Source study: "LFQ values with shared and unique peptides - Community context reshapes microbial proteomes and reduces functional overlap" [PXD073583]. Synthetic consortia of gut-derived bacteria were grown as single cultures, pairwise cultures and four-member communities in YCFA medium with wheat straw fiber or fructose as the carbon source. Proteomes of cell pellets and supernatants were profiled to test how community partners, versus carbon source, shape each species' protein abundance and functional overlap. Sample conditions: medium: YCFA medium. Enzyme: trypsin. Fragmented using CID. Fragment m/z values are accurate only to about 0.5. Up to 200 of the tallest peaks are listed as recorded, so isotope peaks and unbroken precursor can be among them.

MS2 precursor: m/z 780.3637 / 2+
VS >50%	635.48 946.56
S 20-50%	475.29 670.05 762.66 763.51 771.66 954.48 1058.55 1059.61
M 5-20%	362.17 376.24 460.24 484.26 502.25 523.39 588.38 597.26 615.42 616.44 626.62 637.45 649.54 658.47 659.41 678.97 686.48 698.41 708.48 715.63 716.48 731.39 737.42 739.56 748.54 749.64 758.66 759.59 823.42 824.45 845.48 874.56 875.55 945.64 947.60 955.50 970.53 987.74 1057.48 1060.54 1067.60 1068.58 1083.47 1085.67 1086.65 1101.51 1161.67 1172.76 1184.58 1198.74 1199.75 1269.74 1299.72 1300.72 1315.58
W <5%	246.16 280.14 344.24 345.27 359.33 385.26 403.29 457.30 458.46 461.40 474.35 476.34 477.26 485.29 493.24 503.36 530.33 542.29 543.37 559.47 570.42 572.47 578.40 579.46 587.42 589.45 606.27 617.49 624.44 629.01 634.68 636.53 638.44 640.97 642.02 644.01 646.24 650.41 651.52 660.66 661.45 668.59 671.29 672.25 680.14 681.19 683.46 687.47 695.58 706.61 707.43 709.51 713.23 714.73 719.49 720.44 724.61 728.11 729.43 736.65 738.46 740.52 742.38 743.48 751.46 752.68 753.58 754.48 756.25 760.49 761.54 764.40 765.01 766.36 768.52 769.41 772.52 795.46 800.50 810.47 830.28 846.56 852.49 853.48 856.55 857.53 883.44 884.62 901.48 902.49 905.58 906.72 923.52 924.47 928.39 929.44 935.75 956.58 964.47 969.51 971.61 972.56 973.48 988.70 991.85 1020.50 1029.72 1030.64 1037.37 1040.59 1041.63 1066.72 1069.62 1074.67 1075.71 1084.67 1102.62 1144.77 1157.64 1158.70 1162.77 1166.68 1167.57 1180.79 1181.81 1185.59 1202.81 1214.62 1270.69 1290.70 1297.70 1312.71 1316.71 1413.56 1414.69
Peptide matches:
1. LM(+15.99)TMLMDANFTQK (confidence 75%)
2. LMTM(+15.99)LMDANFTQK (confidence 25%)
Localization is not certain.
Protein match: PTS system, fructose-specific IIC component (SAMN02745229_00588, A0A1M5TQ28) | Protein positions: 120-132 | Organism: Butyrivibrio fibrisolvens | Precursor neutral mass: 1558.713 Da
Peaks accounted for (first sequence):
mz,ion
344.24,b3-H2O
362.17,b3
376.24,y3
475.29,b4-H2O
476.34,b4-H2O 13C
493.24,b4
523.39,y4
588.38,b5-H2O
589.45,b5-H2O 13C
606.27,b5
637.45,y5
638.44,y5 13C
708.48,y6
709.51,y6 13C
737.42,b6
738.46,b6 13C
771.66,parent-H2O²⁺
823.42,y7
852.49,b7
853.48,b7 13C
923.52,b8
954.48,y8
955.50,y8 13C
1067.60,y9
1068.58,y9 13C
1184.58,b10
1185.59,b10 13C
1198.74,y10
1199.75,y10 13C
1299.72,y11
1300.72,y11 13C
1413.56,b12